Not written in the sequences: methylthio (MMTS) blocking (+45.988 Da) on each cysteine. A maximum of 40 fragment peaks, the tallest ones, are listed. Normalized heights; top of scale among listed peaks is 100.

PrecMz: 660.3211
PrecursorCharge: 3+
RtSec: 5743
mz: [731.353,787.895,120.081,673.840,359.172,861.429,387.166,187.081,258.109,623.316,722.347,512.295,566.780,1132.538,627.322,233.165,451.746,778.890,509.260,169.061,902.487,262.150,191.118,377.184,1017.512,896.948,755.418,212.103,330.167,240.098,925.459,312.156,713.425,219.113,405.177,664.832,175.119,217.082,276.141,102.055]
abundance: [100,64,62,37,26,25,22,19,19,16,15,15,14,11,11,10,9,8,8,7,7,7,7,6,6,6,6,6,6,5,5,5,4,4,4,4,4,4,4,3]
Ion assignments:
  102.055 a1
  120.081 immonium F
  169.061 b2-H2O
  175.119 y1
  191.118 int. AF-CO
  217.082 int. DT
  219.113 int. AF
  240.098 b3-H2O
  258.109 b3
  262.150 y2
  312.156 int. LDT-H2O
  330.167 int. LDT
  377.184 a4
  387.166 b4-H2O
  405.177 b4
  451.746 y7++
  509.260 y8++
  512.295 y4
  566.780 y9++
  623.316 y10++
  627.322 y5
  664.832 y11-H2O++
  673.840 y11++
  722.347 y12-H2O++
  731.353 y12++
  755.418 y6
  778.890 y13-H2O++
  787.895 y13++
  861.429 y14++
  896.948 y15++
  902.487 y7
  925.459 y16++
  1017.512 y8
  1132.538 y9
Best hit: EGAFLDTLDDFKDHISR (prob. 0.99)
Mods: none; Theoretical neutral mass: 1977.9432 Da; Intensity explained: 89%; Backbone bonds with an ion: 15 of 16; Source protein: Uncharacterized protein (POCTA_138.1.T0120036, A0A8S1SJL5); Protein positions: 865-881; Order not shown by the fragments: H14-I15

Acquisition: Organism(s): Paramecium triaurelia. Sample conditions: strain: 51; material: whole cells; time: about 1.5 h before onset of autogamy; extract: anti-FLAG immunoprecipitation. Digestion protease: trypsin. Data acquired on LTQ Orbitrap Elite.